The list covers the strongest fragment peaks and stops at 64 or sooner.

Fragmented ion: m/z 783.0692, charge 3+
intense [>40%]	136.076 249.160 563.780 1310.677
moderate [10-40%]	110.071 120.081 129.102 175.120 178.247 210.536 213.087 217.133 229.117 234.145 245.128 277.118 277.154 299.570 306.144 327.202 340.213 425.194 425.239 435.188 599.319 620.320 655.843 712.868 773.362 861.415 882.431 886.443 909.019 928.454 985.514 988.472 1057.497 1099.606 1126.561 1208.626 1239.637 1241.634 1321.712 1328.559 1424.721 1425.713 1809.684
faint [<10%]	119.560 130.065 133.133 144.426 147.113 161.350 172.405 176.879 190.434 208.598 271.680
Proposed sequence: YLTGFEVLNPDLVIC(pam)HLDSK - tentative
Neutral mass: 2346.186 Da
Interpreted peaks: {"Imm-H": 110.071, "Imm-F": 120.081, "y1-18": 129.102, "Imm-Y": 136.076, "y1": 147.113, "PD internal": 213.087, "EV internal": 229.117, "y2": 234.145, "a2": 249.160, "FE internal": 277.118, "b2": 277.154, "TGF internal": 306.144, "VLN internal": 327.202, "IC(pam)H internal": 425.194, "PDLV internal": 425.239, "TGFE internal": 435.188, "y5": 599.319, "y11^2": 655.843, "y12^2": 712.868, "y6": 773.362, "y7": 886.443, "y8": 985.514, "y11": 1310.677, "y12": 1424.721, "y12 M+1": 1425.713}

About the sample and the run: Sample from Prevotella intermedia ATCC 25611 = DSM 20706. Sample conditions: strain: ATCC 25611. Peptides were generated by digestion with trypsin. Instrument: Orbitrap Fusion Lumos; fragmentation: HCD.